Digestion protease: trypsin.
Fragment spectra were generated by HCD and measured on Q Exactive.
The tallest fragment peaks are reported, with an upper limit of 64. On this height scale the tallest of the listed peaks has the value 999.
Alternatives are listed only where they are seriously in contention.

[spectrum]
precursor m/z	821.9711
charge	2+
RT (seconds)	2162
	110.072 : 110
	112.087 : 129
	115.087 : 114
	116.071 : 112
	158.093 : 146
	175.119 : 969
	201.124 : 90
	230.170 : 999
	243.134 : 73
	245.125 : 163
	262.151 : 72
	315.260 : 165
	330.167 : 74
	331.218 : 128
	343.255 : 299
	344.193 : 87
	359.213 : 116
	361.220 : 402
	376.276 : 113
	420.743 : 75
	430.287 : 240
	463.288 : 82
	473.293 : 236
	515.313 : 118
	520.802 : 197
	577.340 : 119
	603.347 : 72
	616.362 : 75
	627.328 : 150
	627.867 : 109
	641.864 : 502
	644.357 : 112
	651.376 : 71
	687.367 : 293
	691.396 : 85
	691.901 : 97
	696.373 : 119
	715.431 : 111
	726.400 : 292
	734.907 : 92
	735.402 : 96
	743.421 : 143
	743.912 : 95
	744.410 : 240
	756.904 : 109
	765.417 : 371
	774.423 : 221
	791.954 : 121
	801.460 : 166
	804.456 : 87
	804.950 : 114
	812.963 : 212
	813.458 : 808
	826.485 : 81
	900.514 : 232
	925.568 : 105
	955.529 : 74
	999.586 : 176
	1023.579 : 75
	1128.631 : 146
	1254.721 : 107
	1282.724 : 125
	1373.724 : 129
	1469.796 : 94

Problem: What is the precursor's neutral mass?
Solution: 1641.928 Da, found by subtracting 1.00728 from the m/z and multiplying the difference by 2.

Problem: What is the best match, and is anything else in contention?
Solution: [+229.1629]-EREVPISLEVSR
Reliability: 0.99

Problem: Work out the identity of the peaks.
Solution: {"175.119": "y1", "262.151": "y2", "361.220": "y3", "603.347": "y5", "900.514": "y8", "999.586": "y9", "1128.631": "y10", "359.213": "b1", "515.313": "b2", "644.357": "b3", "743.421": "b4", "520.802": "b7²⁺", "577.340": "b8²⁺", "1282.724": "b9", "641.864": "b9²⁺", "691.396": "b10²⁺", "734.907": "b11²⁺", "158.093": "y1-NH3", "245.125": "y2-NH3", "344.193": "y3-NH3", "627.328": "b3-NH3", "726.400": "b4-NH3", "1023.579": "b7-NH3", "331.218": "a1", "616.362": "a3", "715.431": "a4", "1254.721": "a9", "812.963": "parent-H2O²⁺", "813.458": "parent-NH3²⁺", "201.124": "int(IS)", "243.134": "int(LE)", "330.167": "int(SLE)", "112.087": "imm(R-NH3)", "230.170": "whole tag", "691.901": "b10²⁺ M+1", "735.402": "b11²⁺ M+1"}

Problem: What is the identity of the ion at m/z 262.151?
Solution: m/z 262.151 is labelled y2, which refers to the last 2 residues (SR), charge 1+.

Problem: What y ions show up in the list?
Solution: y1, y2, y3, y5, y8, y9 and y10.

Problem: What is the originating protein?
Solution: Synemin (Synm, Q70IV5), residues 575 to 586.